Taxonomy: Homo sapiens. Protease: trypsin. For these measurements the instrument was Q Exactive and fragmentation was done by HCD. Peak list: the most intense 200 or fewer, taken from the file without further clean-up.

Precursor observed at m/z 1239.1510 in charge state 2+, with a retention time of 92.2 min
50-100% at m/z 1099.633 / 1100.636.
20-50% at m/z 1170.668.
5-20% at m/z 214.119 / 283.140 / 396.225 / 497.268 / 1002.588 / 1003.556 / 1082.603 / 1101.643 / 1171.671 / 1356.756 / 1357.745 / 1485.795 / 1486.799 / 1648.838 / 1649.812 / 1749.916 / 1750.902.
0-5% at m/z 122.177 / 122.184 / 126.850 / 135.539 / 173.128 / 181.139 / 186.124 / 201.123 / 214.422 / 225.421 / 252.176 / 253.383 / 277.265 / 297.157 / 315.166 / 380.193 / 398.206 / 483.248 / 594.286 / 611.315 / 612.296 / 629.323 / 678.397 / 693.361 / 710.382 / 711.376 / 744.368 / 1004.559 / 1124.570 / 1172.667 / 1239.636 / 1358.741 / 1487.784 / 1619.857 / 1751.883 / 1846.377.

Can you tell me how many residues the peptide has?
The peptide has 22 residues.

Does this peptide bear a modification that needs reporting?
Reportable modification: yes; a heavy SILAC label on R22.

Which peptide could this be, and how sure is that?
NVSINTVTYEWAPPVQNQALAR(+6)
Probability: 0.99

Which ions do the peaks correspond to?
internal SI-28	173.128
y1	181.139
a2	186.124
internal SI	201.123
b2	214.119
y2	252.176
b3-18	283.140
internal SIN-18	297.157
internal SIN	315.166
b4-18	396.225
b6-18	611.315
b6-17	612.296
b6	629.323
y6	678.397
b7-18	710.382
b7-17	711.376
y9	1002.588
y10-17	1082.603
y10	1099.633
y10 isotope	1100.636
y10 2nd isotope	1101.643
y11	1170.668
y11 isotope	1171.671
y11 2nd isotope	1172.667
y12	1356.756
y13	1485.795
y13 isotope	1486.799
y14	1648.838
y15	1749.916

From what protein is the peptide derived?
Testin (TES, Q9UGI8), residues 103 to 124.

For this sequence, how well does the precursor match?
Theory gives m/z 1239.1476; the error is then +2.8 ppm.

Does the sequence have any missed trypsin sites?
None present.

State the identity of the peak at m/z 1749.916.
The ion y15 accounts for m/z 1749.916: the last 15 residues (TYEWAPPVQNQALAR), charge 1+.